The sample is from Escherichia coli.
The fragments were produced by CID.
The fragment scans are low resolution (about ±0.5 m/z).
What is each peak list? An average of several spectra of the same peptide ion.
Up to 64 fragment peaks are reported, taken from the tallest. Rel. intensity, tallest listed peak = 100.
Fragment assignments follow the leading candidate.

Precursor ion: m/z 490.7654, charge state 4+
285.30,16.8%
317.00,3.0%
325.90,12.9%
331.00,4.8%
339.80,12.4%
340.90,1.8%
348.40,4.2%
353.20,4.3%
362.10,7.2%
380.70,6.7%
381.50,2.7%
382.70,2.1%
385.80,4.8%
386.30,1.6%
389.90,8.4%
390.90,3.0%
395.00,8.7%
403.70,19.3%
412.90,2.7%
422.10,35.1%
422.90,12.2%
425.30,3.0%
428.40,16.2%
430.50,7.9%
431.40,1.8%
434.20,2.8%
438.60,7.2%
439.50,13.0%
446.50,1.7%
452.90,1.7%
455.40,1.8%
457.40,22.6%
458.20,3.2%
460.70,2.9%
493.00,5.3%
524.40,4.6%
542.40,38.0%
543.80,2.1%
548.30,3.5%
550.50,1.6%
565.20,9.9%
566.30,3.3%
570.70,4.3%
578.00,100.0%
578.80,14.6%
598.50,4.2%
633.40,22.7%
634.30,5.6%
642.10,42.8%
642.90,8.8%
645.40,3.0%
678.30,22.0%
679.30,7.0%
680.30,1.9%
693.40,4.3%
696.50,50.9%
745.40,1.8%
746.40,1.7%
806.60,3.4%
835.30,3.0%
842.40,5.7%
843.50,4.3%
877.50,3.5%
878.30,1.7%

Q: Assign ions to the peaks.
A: 842.40 = y7 | 422.10 = y7^2 | 457.40 = y8^2 | 493.00 = y9^2 | 542.40 = y10^2 | 578.00 = y11^2 | 642.10 = y12^2 | 428.40 = y12^3 | 565.20 = b5 | 678.30 = b6 | 339.80 = b6^2 | 806.60 = b7 | 403.70 = b7^2 | 877.50 = b8 | 439.50 = b8^2 | 524.40 = b10^2 | 566.30 = b5 13C | 679.30 = b6 13C

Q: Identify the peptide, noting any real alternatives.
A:
1. LHQEGIQAVAAPFNVTHK, probability 0.99

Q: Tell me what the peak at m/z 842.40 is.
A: The peak at m/z 842.40 is y7: the last 7 residues (PFNVTHK), charge 1+.

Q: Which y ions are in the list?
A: y7, y8, y9, y10, y11 and y12.

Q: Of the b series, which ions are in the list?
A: b5, b6, b7, b8 and b10.

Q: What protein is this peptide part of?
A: 5-keto-D-gluconate 5-reductase (idnO, P0A9P9), residues 53 to 70.